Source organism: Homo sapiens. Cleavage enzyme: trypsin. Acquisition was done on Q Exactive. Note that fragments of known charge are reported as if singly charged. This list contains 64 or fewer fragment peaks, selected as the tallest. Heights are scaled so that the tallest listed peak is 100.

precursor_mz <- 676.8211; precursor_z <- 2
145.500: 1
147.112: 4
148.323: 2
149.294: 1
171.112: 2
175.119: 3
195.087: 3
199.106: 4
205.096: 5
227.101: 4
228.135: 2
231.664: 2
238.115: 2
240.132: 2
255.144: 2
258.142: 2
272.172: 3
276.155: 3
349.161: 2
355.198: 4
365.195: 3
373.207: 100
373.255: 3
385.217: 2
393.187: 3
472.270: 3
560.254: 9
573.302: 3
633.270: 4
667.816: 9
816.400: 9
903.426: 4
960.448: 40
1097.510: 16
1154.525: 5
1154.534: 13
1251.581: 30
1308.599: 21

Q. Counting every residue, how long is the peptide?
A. 13 residues in total.

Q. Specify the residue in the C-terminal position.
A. Arginine (R)

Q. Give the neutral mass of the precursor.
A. Mass (neutral) 1351.628 Da, computed as (m/z − 1.00728) × 2.

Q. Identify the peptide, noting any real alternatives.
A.
#1 TPGHGSGWAETPR - very strong

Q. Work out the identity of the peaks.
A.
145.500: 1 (?)
147.112: 4 (?)
148.323: 2 (?)
149.294: 1 (?)
171.112: 2 (a2)
175.119: 3 (y1)
195.087: 3 (int(GH))
199.106: 4 (b2)
205.096: 5 (?)
227.101: 4 (?)
228.135: 2 (a3)
231.664: 2 (?)
238.115: 2 (b3-H2O)
240.132: 2 (?)
255.144: 2 (y2-NH3)
258.142: 2 (?)
272.172: 3 (y2)
276.155: 3 (?)
349.161: 2 (int(PGHG))
355.198: 4 (?)
365.195: 3 (a4)
373.207: 100 (?)
373.255: 3 (?)
385.217: 2 (?)
393.187: 3 (b4)
472.270: 3 (?)
560.254: 9 (?)
573.302: 3 (y5)
633.270: 4 (?)
667.816: 9 (parent-H2O++)
816.400: 9 (y7)
903.426: 4 (y8)
960.448: 40 (y9)
1097.510: 16 (y10)
1154.525: 5 (?)
1154.534: 13 (y11)
1251.581: 30 (y12)
1308.599: 21 (?)